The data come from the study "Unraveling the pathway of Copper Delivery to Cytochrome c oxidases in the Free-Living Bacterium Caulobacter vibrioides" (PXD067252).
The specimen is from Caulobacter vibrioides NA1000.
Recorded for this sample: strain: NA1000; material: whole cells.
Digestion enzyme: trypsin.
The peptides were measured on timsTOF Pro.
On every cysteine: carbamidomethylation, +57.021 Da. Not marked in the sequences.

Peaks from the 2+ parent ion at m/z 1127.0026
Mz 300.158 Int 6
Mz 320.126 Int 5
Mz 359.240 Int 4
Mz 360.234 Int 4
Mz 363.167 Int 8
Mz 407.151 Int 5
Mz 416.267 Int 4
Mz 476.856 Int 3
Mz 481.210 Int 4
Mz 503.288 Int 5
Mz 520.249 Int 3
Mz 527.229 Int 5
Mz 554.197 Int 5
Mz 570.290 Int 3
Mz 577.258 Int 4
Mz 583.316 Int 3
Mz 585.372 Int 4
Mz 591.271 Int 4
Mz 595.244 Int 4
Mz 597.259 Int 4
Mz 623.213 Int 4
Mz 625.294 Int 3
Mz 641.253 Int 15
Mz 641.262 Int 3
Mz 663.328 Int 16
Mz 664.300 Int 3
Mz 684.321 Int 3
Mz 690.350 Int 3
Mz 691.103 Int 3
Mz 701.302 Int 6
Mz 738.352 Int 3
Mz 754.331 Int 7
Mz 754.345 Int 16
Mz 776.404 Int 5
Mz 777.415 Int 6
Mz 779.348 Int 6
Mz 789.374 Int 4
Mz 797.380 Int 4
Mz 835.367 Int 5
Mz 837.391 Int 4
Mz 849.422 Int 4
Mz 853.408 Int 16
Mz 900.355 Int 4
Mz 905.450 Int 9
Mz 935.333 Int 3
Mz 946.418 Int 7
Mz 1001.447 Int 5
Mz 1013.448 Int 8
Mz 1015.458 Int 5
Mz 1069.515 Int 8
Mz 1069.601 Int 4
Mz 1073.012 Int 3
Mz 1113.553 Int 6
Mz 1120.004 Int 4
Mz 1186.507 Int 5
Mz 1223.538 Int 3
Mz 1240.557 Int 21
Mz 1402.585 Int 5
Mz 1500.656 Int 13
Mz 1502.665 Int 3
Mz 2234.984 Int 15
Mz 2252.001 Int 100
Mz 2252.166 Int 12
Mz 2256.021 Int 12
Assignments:
- 359.240: y3+ +AIR
- 416.267: y4+ +G
- 503.288: y5+ +S
- 663.328: y6+ +C
- 776.404: y7+ +L
- 905.450: y8+ +E
- 1240.557: y11+ +N[Deamidated]GY
- 363.167: b3+ +AYQ
- 641.253: b5+ +YD
- 754.345: b6+ +I
- 853.408: b7+ +V
- 1013.448: b8+ +C
- 1223.538: y11-NH3+
- 1001.447: y17-NH3++
What it could be:
  AYQYDIVCN[Deamidated]GYELCSGAIR (prob. 0.40)